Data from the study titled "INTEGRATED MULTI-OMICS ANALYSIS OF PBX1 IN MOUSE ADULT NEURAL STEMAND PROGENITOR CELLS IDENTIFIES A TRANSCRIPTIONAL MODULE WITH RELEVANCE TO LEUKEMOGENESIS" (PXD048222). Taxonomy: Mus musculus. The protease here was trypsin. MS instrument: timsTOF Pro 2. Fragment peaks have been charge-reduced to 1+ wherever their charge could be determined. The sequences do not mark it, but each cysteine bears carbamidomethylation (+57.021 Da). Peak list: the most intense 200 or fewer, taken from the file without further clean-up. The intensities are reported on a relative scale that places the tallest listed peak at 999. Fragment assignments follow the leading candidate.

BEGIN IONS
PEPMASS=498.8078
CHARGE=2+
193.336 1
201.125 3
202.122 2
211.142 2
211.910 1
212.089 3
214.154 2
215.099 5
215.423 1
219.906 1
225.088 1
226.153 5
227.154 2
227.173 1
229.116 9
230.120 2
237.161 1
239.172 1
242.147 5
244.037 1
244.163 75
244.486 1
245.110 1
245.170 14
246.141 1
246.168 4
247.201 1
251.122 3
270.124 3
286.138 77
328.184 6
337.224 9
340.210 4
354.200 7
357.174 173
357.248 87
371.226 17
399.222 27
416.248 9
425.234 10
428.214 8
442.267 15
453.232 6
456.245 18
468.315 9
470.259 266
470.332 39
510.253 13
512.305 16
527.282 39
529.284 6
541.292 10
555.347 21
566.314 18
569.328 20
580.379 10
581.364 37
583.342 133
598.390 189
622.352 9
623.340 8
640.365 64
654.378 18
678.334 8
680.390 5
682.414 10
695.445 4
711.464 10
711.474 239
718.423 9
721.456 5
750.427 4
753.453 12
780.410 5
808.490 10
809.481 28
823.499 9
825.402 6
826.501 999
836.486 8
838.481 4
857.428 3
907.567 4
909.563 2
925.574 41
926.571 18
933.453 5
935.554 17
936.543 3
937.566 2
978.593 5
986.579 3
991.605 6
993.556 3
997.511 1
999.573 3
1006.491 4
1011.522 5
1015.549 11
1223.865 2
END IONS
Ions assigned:
244.163 y2 +PK
357.248 y3 +L
470.332 y4 +I
598.390 y5 +Q
711.474 y6 +L
826.501 y7 +D
925.574 y8 +V
286.138 b3 +AVD
399.222 b4 +L
527.282 b5 +Q
640.365 b6 +I
753.453 b7 +L
226.153 y2-H2O
227.154 y4-NH3++
581.364 y5-NH3
808.490 y7-H2O
809.481 y7-NH3
907.567 y8-H2O
510.253 b5-NH3
622.352 b6-H2O
623.340 b6-NH3
371.226 a4
201.125 internal-DL-CO
211.142 internal-LP
214.154 internal-LQ-CO
227.173 internal-IL
229.116 internal-DL
242.147 internal-LQ
328.184 internal-VDL
357.174 internal-DLQ
456.245 internal-VDLQ
468.315 internal-LQIL
470.259 internal-DLQI
230.120 internal-DL isotope
926.571 y8 isotope
Best hit: AVDLQILPK 99%
Chemical formula: C46H81N11O13; Theoretical neutral mass: 995.6015 Da; Mass error: -0.5 ppm; Matched intensity: 83%; Bond coverage: 7 of 8; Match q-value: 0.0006; Source protein: Large ribosomal subunit protein eL6 (Rpl6, P47911); Residues: 260-268; Organism: Mus musculus; Observed mass: 995.601 Da; Order taken from the database: P8-K9